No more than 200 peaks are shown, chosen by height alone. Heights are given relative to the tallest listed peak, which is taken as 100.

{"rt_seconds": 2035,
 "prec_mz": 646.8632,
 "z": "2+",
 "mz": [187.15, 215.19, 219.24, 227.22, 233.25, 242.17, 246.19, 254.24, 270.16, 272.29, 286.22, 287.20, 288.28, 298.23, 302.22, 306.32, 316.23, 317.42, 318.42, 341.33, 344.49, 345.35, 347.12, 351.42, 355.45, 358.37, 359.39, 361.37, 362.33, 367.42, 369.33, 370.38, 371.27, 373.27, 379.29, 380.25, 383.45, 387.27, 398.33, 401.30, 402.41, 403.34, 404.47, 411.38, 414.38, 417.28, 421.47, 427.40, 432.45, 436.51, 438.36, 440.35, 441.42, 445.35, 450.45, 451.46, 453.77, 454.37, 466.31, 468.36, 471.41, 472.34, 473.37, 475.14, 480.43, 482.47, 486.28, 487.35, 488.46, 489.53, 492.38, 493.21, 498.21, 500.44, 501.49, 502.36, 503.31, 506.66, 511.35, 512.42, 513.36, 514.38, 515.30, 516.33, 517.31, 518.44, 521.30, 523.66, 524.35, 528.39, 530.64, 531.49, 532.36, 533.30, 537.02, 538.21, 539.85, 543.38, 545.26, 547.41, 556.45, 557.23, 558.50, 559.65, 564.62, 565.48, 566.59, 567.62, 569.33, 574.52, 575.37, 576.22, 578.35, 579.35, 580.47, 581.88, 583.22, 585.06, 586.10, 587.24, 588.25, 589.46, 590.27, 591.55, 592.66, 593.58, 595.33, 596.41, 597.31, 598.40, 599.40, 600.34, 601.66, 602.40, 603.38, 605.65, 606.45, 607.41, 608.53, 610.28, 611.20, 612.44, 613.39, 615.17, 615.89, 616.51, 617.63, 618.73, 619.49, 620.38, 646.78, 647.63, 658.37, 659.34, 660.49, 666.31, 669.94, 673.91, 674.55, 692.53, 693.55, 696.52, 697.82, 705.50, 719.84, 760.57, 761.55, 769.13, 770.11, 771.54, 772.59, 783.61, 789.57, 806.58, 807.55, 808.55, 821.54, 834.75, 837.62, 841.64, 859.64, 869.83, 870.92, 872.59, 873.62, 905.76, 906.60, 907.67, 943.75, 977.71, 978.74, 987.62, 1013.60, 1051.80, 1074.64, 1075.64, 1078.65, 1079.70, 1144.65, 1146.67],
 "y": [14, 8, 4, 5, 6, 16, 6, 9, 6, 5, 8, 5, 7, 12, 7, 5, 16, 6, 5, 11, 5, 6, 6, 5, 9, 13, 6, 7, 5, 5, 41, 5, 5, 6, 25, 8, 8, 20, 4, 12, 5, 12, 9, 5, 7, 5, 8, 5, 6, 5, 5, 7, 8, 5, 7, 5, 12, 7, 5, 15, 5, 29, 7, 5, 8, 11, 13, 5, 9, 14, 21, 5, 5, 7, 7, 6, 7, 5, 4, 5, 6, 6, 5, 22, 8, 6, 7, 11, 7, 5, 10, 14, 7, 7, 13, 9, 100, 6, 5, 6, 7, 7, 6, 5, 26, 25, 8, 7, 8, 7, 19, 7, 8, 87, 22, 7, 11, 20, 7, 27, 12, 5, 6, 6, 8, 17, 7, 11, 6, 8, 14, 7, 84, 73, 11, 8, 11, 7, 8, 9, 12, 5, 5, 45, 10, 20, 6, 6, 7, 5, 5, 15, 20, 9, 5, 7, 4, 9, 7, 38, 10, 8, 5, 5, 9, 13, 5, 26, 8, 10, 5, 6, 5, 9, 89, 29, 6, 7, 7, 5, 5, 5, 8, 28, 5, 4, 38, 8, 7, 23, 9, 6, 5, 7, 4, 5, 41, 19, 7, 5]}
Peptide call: TITAVDISIHGR[Label:13C(6)15N(4)]
Assignment confidence: very strong
Modifications: a heavy SILAC label on R12 | Molecular formula: C49[13C]6H95N13[15N]4O18 | Error: -0.4 ppm | Explained intensity: 33% | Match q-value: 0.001 | Taxon: Saccharomyces cerevisiae | Neutral mass: 1291.712 Da
Ions assigned:
187.15 a_2
215.19 b_2
242.17 y_2
288.28 a_3
298.23 b_3-H2O
316.23 b_3
369.33 b_4-H2O
370.38 b_4-H2O iso1
379.29 y_3
380.25 y_3 iso1
387.27 b_4
468.36 b_5-H2O
486.28 b_5
487.35 b_5 iso1
489.53 y_9++
492.38 y_4
493.21 y_4 iso1
539.85 y_10++
579.35 y_5
580.47 y_5 iso1
596.41 y_11++
692.53 y_6
693.55 y_6 iso1
696.52 b_7-H2O
807.55 y_7
808.55 y_7 iso1
906.60 y_8
907.67 y_8 iso1
977.71 y_9
978.74 y_9 iso1
1078.65 y_10
1079.70 y_10 iso1

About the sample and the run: This sample is of Saccharomyces cerevisiae origin. Sample conditions: material: cells; medium: synthetic complete medium (SILAC light/heavy); time: early logarithmic phase. The enzyme used for digestion was trypsin. Spectra from LTQ Orbitrap Velos, fragmentation method CID. Fragment tolerance: 0.5 m/z.